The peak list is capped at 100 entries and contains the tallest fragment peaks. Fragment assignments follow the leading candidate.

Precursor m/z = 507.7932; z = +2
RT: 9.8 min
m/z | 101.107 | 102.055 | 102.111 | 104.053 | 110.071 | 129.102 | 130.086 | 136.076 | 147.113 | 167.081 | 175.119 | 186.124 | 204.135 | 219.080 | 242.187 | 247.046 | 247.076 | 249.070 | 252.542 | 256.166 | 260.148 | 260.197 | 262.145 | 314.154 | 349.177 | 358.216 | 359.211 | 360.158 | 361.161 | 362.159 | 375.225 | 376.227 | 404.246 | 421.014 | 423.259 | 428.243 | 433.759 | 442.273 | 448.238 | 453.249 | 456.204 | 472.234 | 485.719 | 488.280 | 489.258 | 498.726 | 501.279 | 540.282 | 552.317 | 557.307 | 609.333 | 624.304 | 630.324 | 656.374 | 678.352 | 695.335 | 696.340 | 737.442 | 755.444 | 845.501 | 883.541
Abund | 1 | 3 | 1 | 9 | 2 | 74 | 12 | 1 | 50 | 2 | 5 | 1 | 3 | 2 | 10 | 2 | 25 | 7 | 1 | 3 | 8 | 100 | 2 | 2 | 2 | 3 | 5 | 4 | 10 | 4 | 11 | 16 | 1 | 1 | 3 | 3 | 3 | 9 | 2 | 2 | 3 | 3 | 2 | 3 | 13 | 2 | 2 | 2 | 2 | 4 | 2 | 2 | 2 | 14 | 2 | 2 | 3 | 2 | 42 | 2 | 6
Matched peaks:
147.113  y(1) +K
204.135  y(2) +G
557.307  y(5) +H(+15.99)TV
656.374  y(6) +V
755.444  y(7) +V
883.541  y(8) +K
442.273  y(8)(2+)
359.211  b(3) +MKV
129.102  y(1)-H2O
130.086  y(1)-NH3
186.124  y(2)-H2O
540.282  y(5)-NH3
433.759  y(8)-NH3(2+)
453.249  VVH(+15.99)T internal
101.107  K immonium
104.053  M immonium
110.071  H immonium
Likeliest peptide: MKVVH(+15.99)TVGK (confidence 0.75)
Observed mass: 1013.572 Da

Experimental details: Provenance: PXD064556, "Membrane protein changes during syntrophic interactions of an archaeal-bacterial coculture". Species listed for the study: Nitratidesulfovibrio vulgaris str. Hildenborough and Methanococcus maripaludis S2. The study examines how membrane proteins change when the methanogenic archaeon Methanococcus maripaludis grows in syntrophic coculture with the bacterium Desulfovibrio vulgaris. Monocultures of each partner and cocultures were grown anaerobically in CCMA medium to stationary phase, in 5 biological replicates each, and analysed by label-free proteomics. The sample: treatment: monoculture; material: whole cells; medium: CCMA medium, anaerobic, 37 °C; time: stationary phase. Digestion: trypsin. Recorded with HCD fragmentation (instrument: Orbitrap Exploris 480).